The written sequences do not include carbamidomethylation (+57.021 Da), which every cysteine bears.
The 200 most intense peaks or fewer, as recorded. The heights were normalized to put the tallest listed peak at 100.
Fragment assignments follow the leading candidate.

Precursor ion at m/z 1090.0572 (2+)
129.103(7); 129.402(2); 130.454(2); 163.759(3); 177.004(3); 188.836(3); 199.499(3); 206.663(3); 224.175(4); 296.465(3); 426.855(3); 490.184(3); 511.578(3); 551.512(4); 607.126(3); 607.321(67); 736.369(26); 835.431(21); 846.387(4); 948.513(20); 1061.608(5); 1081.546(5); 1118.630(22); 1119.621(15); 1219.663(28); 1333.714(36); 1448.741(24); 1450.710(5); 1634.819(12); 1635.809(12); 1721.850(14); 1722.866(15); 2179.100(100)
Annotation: y5+ = 607.321 | y6+ = 736.369 | y7+ = 835.431 | y8+ = 948.513 | y9+ = 1061.608 | y10+ = 1118.630 | y11+ = 1219.663 | y12+ = 1333.714 | y13+ = 1448.741 | y14+ = 1634.819 | y15+ = 1721.850 | b7+ = 846.387 | b2-H2O+ = 224.175 | prec-NH3++ = 1081.546 | prec+ = 2179.100 | y14+ 13C = 1635.809 | y15+ 13C = 1722.866
Sequence: KLSESWDNTGLLVEPYTAR, firm
Modifications: none
Chemical formula: C97H151N25O32
Intensity explained: 86%
Cleavages seen: 11 of 18
Source protein: NIF3-like protein 1 (LOC113504423, A0A7E5WP16)
Protein positions: 134-152

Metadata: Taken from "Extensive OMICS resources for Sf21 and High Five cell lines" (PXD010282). Species in the dataset: Spodoptera frugiperda and Trichoplusia ni. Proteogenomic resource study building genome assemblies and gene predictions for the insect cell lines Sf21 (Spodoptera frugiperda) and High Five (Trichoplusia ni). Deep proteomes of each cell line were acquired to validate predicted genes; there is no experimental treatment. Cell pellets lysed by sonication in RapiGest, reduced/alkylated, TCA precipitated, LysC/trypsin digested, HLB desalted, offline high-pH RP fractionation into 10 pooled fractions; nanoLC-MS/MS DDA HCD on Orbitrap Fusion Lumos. Digest: trypsin. Fragment peaks have been charge-reduced to 1+ wherever their charge could be determined.